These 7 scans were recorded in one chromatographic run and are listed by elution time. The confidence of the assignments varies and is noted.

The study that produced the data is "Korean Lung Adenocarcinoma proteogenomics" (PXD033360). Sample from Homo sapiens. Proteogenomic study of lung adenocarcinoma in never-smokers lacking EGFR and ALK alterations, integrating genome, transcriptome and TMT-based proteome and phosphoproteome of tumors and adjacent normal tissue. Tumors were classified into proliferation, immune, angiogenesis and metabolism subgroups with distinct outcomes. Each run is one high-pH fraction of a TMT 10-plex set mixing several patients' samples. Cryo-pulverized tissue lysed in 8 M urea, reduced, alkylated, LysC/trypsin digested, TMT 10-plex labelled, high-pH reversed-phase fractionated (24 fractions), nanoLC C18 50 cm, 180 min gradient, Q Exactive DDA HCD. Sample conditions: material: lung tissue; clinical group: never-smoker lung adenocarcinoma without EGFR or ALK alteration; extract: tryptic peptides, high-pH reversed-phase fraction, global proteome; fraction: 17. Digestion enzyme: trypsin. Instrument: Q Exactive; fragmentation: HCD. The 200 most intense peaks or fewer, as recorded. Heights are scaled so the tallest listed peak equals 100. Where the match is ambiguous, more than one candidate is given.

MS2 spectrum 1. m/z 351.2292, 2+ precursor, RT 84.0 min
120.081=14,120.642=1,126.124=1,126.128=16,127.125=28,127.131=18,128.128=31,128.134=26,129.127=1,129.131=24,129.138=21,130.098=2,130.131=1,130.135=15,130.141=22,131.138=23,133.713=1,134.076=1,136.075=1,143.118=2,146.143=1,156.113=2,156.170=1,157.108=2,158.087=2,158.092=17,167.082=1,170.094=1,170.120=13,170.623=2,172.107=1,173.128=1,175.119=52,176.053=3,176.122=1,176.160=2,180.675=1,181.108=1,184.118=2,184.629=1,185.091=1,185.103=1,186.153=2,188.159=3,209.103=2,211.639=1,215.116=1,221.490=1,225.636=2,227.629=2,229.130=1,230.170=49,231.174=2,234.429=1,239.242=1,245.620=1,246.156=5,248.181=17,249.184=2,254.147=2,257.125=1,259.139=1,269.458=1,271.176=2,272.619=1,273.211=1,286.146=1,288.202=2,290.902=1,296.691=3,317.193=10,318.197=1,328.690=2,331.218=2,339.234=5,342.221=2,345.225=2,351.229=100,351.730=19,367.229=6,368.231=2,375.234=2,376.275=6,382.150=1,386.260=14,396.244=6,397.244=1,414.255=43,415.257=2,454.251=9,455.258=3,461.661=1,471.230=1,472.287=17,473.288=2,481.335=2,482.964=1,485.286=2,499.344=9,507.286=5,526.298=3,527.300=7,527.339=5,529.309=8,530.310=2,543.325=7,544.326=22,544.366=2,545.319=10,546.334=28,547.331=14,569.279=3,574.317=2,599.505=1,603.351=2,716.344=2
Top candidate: no peptide assigned
Neutral mass: 700.444 Da

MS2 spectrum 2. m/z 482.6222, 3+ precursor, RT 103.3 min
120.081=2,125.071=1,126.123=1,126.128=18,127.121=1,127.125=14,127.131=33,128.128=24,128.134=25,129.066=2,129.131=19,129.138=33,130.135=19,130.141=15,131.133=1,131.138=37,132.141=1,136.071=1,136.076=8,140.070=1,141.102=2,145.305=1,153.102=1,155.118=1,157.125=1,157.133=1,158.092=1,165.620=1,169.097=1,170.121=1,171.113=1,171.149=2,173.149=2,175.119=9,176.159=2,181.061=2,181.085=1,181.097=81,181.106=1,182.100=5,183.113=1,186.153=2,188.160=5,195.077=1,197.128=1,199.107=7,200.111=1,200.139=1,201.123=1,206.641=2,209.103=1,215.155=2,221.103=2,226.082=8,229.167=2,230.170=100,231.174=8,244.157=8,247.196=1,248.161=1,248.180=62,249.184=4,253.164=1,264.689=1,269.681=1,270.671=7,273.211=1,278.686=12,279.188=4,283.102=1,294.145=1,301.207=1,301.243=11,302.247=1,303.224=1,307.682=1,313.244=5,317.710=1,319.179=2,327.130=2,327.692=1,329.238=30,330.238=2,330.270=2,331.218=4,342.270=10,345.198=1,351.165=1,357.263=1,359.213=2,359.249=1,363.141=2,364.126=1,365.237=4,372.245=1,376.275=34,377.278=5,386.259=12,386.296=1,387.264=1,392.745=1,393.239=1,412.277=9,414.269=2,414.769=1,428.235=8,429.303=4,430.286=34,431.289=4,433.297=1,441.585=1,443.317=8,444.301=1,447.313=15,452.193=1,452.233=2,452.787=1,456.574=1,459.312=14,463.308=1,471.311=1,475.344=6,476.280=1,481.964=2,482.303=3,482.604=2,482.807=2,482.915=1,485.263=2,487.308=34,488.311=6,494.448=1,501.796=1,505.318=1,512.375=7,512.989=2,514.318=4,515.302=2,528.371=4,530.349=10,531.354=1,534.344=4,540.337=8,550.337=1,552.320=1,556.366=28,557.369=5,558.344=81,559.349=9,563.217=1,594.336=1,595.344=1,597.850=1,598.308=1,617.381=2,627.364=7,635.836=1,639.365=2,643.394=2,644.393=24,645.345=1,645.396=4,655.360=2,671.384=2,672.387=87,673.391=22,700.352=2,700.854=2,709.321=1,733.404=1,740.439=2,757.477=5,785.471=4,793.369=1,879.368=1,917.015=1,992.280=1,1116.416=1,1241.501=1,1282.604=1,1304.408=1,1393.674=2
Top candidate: no peptide assigned
Neutral mass: 1444.845 Da

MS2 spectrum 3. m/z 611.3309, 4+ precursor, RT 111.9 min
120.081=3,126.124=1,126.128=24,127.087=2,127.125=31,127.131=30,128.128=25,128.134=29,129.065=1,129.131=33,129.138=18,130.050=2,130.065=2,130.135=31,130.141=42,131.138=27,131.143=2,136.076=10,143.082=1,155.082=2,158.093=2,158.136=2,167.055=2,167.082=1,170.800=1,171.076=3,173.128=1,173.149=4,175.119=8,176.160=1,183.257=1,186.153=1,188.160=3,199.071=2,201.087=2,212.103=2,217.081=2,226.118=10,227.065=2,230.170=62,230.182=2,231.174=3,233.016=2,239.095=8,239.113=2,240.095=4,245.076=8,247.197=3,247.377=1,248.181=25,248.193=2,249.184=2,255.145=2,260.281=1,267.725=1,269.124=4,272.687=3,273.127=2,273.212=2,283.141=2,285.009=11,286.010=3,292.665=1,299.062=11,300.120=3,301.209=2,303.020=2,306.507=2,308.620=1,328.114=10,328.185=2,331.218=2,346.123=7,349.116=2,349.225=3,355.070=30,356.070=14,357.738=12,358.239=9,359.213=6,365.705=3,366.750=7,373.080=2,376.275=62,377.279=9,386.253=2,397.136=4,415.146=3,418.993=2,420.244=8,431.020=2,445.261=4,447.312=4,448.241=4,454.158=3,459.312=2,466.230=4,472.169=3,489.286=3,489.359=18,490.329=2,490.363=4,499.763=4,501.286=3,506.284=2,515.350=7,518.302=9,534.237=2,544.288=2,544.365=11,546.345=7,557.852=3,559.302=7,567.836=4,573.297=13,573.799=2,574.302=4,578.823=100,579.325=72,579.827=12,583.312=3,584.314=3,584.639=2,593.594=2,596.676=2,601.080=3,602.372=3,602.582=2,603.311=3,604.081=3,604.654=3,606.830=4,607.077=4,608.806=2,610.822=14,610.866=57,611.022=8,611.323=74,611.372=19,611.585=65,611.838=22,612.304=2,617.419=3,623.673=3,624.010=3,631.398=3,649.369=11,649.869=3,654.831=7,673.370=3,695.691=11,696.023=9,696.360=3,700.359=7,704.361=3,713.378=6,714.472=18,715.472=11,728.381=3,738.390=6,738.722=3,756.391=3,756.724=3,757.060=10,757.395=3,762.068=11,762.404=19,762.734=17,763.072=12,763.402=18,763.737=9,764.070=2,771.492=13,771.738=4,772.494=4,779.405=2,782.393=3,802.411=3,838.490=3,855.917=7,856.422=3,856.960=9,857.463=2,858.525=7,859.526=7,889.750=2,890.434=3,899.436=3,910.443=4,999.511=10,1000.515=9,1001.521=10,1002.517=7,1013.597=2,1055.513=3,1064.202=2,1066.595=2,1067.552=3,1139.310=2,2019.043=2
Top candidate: [TMT6plex]-SQERPGNFYVSSESIRK[TMT6plex]
Reliability: fairly high, 90%
Chemical formula: C101[13C]8H174N28[15N]2O33
Theoretical neutral mass: 2441.3069 Da
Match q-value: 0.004
Protein match: Phosphoinositide 3-kinase adapter protein 1 (PIK3AP1, Q6ZUJ8)
Neutral mass: 2441.294 Da
Peak assignments: 120.081 = immonium F | 126.124 = tag reporter | 126.128 = tag reporter | 127.125 = tag reporter | 127.131 = tag reporter | 128.128 = tag reporter | 128.134 = tag reporter | 129.131 = tag reporter | 129.138 = tag reporter | 130.135 = tag reporter | 130.141 = tag reporter | 131.138 = tag reporter | 131.143 = tag reporter | 136.076 = immonium Y | 230.170 = tag ion | 231.174 = tag ion+i | 269.124 = internal PGN | 365.705 = b_4^2 | 366.750 = y_4^2 | 376.275 = y_1 | 377.279 = y_1+i | 445.261 = b_2 | 499.763 = b_7^2 | 515.350 = y_2-NH3 | 518.302 = y_7^2 | 567.836 = y_8^2 | 573.297 = b_8^2 | 573.799 = b_8^2+i | 606.830 = parent-H2O^4 | 607.077 = parent-NH3^4 | 623.673 = y_14^3 | 624.010 = y_14^3+i | 649.369 = y_9^2 | 649.869 = y_9^2+i | 654.831 = b_9^2 | 704.361 = b_10^2 | 713.378 = b_4-NH3 | 782.393 = b_12-H2O^2 | 855.917 = b_13^2 | 856.422 = b_13^2+i | 856.960 = y_13^2 | 857.463 = y_13^2+i | 890.434 = b_14-H2O^2 | 899.436 = b_14^2

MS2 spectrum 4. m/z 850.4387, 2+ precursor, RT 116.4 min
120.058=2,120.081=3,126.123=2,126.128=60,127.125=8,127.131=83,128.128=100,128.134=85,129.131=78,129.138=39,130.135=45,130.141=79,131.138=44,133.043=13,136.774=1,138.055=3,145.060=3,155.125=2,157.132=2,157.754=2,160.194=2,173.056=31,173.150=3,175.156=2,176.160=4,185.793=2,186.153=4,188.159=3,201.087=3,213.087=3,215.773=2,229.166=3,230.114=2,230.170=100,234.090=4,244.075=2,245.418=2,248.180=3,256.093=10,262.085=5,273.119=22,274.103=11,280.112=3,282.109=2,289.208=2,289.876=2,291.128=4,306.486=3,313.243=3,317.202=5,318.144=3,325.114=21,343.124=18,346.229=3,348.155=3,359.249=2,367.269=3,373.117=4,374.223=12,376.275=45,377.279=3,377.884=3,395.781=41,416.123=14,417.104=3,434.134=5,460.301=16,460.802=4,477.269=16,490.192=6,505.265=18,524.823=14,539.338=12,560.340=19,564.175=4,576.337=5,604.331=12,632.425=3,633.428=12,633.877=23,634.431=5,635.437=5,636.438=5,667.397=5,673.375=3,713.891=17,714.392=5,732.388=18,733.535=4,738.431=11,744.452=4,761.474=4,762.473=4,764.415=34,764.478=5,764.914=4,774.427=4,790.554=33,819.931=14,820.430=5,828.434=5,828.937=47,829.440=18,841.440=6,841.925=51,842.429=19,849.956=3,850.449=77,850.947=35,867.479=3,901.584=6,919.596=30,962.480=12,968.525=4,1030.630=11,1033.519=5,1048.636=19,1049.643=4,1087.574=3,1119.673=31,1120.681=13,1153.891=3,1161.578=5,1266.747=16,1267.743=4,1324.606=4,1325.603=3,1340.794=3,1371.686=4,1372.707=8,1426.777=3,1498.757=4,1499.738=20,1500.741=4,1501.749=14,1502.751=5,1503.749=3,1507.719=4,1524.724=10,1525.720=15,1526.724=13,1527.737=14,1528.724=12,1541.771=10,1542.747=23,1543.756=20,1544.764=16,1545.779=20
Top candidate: not identified
Neutral mass: 1698.863 Da

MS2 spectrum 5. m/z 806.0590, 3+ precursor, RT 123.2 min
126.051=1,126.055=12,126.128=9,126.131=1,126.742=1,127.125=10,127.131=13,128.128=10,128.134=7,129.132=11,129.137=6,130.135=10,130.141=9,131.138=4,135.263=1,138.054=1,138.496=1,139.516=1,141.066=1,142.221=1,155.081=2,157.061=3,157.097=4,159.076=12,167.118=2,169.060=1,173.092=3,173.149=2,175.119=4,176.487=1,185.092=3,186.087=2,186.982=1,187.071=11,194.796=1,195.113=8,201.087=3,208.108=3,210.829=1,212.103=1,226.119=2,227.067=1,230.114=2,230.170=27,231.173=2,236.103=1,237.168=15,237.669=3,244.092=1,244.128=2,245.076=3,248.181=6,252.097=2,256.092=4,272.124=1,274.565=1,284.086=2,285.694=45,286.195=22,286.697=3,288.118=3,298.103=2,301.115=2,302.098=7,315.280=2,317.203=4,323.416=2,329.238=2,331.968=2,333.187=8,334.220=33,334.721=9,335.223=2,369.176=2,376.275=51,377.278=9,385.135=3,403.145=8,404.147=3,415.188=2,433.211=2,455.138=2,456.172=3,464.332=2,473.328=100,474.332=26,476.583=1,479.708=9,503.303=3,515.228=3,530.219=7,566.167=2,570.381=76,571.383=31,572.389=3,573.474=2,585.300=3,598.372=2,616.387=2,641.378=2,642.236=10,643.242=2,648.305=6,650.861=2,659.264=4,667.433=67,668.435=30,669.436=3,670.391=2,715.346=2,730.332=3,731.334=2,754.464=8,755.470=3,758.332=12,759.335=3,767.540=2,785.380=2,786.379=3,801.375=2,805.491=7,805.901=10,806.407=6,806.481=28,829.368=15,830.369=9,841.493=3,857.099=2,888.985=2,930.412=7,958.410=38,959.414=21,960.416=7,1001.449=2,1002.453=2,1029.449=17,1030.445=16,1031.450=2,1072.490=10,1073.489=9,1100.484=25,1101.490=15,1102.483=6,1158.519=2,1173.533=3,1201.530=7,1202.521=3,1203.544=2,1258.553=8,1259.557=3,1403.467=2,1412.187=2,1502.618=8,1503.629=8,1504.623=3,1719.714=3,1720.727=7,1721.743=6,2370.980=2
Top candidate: none found
Neutral mass: 2415.155 Da

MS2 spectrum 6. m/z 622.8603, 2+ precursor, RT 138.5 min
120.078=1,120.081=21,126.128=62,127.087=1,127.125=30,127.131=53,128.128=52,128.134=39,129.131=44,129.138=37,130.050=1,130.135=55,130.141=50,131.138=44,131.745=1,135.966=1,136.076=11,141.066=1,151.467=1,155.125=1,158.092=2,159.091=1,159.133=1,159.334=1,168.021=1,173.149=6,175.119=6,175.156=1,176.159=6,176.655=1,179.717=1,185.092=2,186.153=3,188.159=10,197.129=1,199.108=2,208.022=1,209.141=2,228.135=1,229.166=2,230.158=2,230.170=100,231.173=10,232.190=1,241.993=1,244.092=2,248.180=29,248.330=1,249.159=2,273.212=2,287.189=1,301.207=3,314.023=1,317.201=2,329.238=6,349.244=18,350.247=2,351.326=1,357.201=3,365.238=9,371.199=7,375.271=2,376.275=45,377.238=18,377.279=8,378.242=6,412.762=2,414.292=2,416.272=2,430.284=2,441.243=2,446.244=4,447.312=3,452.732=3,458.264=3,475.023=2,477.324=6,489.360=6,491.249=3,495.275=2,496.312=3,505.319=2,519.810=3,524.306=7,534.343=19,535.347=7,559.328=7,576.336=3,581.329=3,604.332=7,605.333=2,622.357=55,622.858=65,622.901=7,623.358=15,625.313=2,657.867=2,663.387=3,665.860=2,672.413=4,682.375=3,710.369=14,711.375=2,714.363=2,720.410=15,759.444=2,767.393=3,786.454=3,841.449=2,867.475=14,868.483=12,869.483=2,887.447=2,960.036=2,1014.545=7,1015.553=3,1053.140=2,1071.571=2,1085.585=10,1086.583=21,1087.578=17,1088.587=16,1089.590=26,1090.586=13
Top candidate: unknown
Neutral mass: 1243.706 Da

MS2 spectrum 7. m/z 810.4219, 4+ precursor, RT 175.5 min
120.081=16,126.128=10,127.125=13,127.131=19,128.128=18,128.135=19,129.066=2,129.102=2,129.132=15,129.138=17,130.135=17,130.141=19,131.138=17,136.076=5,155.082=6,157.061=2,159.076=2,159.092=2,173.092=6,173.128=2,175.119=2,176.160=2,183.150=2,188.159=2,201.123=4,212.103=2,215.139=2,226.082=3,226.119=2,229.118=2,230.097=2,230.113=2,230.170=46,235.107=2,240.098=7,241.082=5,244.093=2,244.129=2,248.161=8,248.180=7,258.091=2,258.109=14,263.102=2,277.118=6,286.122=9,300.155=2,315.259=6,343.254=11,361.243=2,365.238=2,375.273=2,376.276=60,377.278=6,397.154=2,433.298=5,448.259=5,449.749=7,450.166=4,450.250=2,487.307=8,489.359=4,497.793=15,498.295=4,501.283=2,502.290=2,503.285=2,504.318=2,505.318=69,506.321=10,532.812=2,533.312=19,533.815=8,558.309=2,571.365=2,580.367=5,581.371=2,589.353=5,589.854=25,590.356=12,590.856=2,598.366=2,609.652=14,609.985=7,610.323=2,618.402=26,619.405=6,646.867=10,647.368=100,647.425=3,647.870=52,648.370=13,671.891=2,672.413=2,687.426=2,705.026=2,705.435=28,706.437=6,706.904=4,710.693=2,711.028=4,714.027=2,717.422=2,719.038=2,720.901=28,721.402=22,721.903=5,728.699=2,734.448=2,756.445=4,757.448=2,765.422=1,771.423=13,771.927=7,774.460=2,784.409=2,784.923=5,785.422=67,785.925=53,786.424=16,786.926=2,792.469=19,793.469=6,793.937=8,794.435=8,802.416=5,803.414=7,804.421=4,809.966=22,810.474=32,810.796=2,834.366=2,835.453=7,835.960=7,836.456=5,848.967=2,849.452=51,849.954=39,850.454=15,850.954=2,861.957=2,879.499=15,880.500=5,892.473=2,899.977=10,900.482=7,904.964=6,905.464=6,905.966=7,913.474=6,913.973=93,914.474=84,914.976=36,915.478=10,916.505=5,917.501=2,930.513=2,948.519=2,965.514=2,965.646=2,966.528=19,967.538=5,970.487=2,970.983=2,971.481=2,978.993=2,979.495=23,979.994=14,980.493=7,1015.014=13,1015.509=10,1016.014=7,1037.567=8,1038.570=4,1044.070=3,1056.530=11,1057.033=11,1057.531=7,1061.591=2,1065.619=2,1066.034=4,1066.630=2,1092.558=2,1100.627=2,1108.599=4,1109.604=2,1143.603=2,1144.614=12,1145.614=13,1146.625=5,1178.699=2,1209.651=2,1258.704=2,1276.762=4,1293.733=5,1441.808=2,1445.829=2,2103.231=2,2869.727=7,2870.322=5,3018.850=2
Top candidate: unidentified
Neutral mass: 3237.658 Da